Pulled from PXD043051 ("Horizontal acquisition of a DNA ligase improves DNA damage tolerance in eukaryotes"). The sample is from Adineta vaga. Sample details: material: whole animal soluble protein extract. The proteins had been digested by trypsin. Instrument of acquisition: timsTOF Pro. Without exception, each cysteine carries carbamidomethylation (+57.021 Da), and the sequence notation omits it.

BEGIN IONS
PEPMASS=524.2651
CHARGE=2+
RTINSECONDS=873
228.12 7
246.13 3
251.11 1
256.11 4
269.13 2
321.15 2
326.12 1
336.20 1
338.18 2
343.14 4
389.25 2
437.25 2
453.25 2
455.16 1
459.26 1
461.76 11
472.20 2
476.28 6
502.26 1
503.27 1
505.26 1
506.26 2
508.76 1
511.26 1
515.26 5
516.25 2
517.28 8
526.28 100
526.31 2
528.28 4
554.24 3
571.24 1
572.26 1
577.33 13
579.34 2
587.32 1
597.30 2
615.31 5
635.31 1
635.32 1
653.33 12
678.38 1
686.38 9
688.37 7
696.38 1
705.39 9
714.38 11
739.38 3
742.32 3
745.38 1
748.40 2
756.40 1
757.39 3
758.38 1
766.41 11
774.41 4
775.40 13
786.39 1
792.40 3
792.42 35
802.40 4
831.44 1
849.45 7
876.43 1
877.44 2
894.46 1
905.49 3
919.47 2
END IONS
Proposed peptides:
1. CLS(-18.01)QTSTLR 25%
Ion assignments: 246.13 = a(2), 256.11 = b(2)-H2O, 343.14 = b(3), 389.25 = y(3), 459.26 = y(4)-NH3, 476.28 = y(4), 515.26 = p-H2O++, 554.24 = b(5)-H2O, 572.26 = b(5), 577.33 = y(5), 688.37 = y(6)-NH3, 705.39 = y(6), 742.32 = b(7)-H2O, 756.40 = y(7)-H2O, 757.39 = y(7)-NH3, 774.41 = y(7)